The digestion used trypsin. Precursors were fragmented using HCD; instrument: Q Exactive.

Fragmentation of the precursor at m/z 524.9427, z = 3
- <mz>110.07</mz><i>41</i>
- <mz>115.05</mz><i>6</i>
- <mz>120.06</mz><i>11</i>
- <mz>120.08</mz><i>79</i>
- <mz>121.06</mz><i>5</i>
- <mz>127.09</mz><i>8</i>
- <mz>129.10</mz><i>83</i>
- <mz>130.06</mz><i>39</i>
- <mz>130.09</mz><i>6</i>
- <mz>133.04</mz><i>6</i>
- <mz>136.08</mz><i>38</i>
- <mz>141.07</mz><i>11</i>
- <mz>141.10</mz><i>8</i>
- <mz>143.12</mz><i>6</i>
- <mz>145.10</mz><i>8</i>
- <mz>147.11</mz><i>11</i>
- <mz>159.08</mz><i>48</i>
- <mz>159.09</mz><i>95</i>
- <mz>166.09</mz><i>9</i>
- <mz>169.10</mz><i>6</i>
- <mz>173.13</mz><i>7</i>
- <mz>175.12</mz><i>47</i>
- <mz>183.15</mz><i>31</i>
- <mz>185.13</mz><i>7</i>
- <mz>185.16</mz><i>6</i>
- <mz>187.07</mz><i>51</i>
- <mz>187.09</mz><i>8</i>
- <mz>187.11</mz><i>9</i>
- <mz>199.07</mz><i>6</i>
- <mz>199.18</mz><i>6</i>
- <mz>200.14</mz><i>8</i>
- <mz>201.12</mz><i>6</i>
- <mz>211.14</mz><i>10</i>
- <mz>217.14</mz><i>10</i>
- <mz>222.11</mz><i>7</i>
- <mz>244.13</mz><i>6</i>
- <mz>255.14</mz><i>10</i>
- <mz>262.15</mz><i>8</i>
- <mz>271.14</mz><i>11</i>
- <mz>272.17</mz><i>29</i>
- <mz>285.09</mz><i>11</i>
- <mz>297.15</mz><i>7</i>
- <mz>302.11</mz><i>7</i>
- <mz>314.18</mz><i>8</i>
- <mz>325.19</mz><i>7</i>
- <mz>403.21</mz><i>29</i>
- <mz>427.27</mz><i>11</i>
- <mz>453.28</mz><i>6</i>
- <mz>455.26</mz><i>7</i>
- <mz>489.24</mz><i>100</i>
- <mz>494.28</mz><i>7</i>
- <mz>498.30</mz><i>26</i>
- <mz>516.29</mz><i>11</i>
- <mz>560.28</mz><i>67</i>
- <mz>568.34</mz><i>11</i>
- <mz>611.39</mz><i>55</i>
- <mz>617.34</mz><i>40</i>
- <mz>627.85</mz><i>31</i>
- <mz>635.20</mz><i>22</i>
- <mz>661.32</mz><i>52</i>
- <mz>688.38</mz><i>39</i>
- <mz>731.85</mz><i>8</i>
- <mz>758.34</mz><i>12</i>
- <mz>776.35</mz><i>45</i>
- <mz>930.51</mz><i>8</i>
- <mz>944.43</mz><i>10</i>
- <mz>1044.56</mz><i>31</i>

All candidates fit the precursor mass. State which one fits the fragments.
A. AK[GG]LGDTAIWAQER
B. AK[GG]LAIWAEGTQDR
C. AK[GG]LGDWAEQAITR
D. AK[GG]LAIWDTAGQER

Candidate D.

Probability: 99%
Identified fragments:
175.12 → y1 +R
489.24 → y4 +GQE
560.28 → y5 +A
661.32 → y6 +T
776.35 → y7 +D
314.18 → b2 +AK[GG]
427.27 → b3 +L
498.30 → b4 +A
611.39 → b5 +I
758.34 → y7-H2O
944.43 → y8-H2O
297.15 → b2-NH3
159.09 → imm W